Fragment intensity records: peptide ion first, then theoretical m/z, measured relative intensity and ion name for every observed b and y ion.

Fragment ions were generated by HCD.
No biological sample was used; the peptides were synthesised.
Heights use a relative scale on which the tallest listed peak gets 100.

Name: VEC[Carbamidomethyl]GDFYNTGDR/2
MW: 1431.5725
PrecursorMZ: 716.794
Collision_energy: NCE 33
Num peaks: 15
175.1190 37 y1
229.1183 39 b2
290.1459 4 y2
347.1674 17 y3
389.1489 12 b3
448.2150 38 y4
561.1973 4 b5
562.2579 61 y5
602.7380 4 y10++
725.3213 90 y6
872.3897 95 y7
987.4166 40 y8
1044.4381 100 y9
1204.4688 95 y10
1333.5114 7 y11

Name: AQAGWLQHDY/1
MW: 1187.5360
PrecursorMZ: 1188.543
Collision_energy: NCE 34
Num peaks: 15
200.1030 31 b2
271.1401 11 b3
297.1081 7 y2
328.1616 19 b4
434.1670 100 y3
514.2408 27 b5
562.2256 10 y4
627.3250 20 b6
675.3097 14 y5
755.3835 4 b7
861.3890 3 y6
892.4424 6 b8
918.4105 5 y7
989.4476 7 y8
1007.4694 9 b9

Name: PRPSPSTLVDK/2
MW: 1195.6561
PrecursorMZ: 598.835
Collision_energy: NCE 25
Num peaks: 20
147.1128 67 y1
254.1611 72 b2
262.1397 100 y2
361.2082 29 y3
362.1928 5 b7++
418.7349 28 b8++
438.2459 3 b4
468.2691 11 b9++
474.2922 7 y4
525.7825 44 b10++
535.2987 3 b5
550.3090 6 y10++
575.3399 5 y5
622.3307 4 b6
723.3784 25 b7
759.4247 6 y7
836.4625 64 b8
935.5309 92 b9
943.5095 63 y9
1050.5579 75 b10

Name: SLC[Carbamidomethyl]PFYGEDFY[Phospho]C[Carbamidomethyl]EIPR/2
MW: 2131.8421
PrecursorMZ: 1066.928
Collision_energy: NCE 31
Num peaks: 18
175.1190 14 y1
201.1234 4 b2
272.1717 63 y2
361.1540 21 b3
385.2558 16 y3
674.3290 6 y5
764.7944 7 y11++
838.3286 4 y12++
886.8549 59 y13++
917.3587 14 y6
966.8702 15 y14++
1064.4271 35 y7
1179.4540 36 y8
1308.4966 7 y9
1365.5181 100 y10
1528.5814 38 y11
1675.6498 6 y12
1772.7026 17 y13

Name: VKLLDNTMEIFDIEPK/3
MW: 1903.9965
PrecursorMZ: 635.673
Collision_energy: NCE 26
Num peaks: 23
147.1128 3 y1
244.1656 28 y2
342.2080 3 b6++
373.2082 11 y3
374.6974 10 y6++
392.7318 6 b7++
431.2395 10 y7++
458.2520 6 b8++
486.2922 13 y4
495.7608 2 y8++
522.7733 15 b9++
579.3154 9 b10++
601.3192 39 y5
683.4086 10 b6
710.3630 3 b12++
748.3876 100 y6
784.4564 44 b7
861.4716 51 y7
915.4968 29 b8
990.5142 37 y8
1044.5394 62 b9
1121.5547 3 y9
1157.6234 13 b10

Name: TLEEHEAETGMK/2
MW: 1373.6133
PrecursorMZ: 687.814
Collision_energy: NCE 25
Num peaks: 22
147.1128 14 y1
215.1390 36 b2
335.1747 9 y3
344.1816 14 b3
436.2224 30 y4
451.7055 23 y8++
473.2242 10 b4
516.2267 18 y9++
565.2650 9 y5
580.7480 100 y10++
610.2831 14 b5
636.3021 24 y6
637.2901 23 y11++
739.3257 13 b6
765.3447 29 y7
810.3629 9 b7
902.4036 42 y8
939.4054 23 b8
1031.4463 31 y9
1097.4746 6 b10
1160.4888 55 y10
1228.5150 20 b11

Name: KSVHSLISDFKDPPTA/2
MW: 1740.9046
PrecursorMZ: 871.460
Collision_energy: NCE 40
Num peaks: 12
191.1026 15 y2
216.1343 2 b2
288.1554 68 y3
315.2027 1 b3
385.2082 100 y4
452.2616 13 b4
500.2351 2 y5
539.2936 7 b5
652.3777 9 b6
765.4617 6 b7
967.5208 5 b9
1114.5891 2 b10

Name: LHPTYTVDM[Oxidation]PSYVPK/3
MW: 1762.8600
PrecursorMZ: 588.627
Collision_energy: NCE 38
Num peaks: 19
147.1128 18 y1
244.1656 100 y2
251.1503 92 b2
343.2340 10 y3
345.6947 7 y6++
348.2030 2 b3
357.1845 2 b6++
449.2507 6 b4
464.2322 2 b8++
506.2973 3 y4
593.3293 7 y5
612.3140 6 b5
690.3821 35 y6
713.3617 15 b6
812.4301 4 b7
837.4175 2 y7
927.4570 12 b8
952.4445 3 y8
1074.4924 2 b9

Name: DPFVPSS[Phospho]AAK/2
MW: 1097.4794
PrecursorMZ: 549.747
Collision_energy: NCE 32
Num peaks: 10
147.1128 27 y1
213.0870 37 b2
218.1499 3 y2
289.1870 3 y3
320.6387 7 y6++
360.1554 100 b3
459.2238 17 b4
640.2702 68 y6
739.3386 13 y7
886.4070 10 y8

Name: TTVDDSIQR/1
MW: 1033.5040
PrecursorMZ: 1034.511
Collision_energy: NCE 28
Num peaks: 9
175.1190 22 y1
303.1775 4 y2
416.2616 3 y3
503.2936 100 y4
618.3206 84 y5
619.2570 6 b6
732.3410 4 b7
733.3475 4 y6
832.4159 2 y7

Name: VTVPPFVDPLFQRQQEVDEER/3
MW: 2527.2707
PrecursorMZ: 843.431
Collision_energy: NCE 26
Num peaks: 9
201.1234 14 b2
304.1616 14 y2
433.2041 14 y3
837.4157 100 y13++
894.9292 14 y14++
944.4634 14 y15++
1017.9976 14 y16++
1066.5240 57 y17++
1115.0504 86 y18++

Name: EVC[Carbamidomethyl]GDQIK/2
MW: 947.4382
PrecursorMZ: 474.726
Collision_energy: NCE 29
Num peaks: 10
147.1128 36 y1
229.1183 11 b2
260.1969 21 y2
360.6709 57 y6++
388.2554 12 y3
410.2051 2 y7++
503.2824 12 y4
560.3038 86 y5
720.3345 100 y6
819.4029 8 y7

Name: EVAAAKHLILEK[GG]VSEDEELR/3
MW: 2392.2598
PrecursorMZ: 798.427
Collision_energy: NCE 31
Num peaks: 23
175.1190 13 y1
229.1183 15 b2
288.2030 14 y2
300.1554 7 b3
371.1925 8 b4
546.2882 18 y4
609.8017 35 y9++
661.3151 18 y5
709.4117 10 b12++
790.3577 21 y6
802.4620 12 b14++
820.4676 10 b8
877.3898 100 y7
912.4785 8 y14++
933.5516 9 b9
976.4582 47 y8
1046.6357 10 b10
1047.5631 12 y17++
1083.0817 28 y18++
1175.6783 8 b11
1218.5961 57 y9
1347.6387 15 y10
1460.7228 7 y11

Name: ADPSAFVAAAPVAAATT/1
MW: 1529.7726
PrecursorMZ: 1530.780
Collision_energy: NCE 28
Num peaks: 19
434.2245 2 y5
442.1932 2 b5
589.2617 9 b6
630.3457 55 y7
688.3301 27 b7
701.3828 19 y8
759.3672 31 b8
772.4199 4 y9
830.4043 63 b9
843.4570 5 y10
901.4414 100 b10
942.5255 2 y11
998.4942 3 b11
1097.5626 6 b12
1168.5997 8 b13
1239.6368 8 b14
1310.6740 7 b15
1344.7158 4 y15
1411.7216 3 b16